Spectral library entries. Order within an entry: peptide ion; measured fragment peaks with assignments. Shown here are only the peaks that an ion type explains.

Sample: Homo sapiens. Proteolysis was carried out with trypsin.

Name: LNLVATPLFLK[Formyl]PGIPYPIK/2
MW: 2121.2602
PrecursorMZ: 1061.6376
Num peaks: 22
147.114 2 y1
183.151 3 int(PL-CO)
211.146 4 int(PL)
213.160 3 int(LV)
228.136 20 b2
327.204 3 int(NLV)
341.219 20 b3
357.253 10 y3
398.241 6 int(NLVA)
424.259 4 int(LK[Formyl]PG)
440.287 5 b4
594.361 3 b6-H2O
612.382 4 b6
617.370 30 y5
627.395 3 int(PLFLK[Formyl])
884.530 46 y8
1040.622 8 y9
1153.703 7 y10
1300.768 8 y11
1510.917 100 y13
1611.965 17 y14
1683.018 9 y15
Certainty: probable, 90%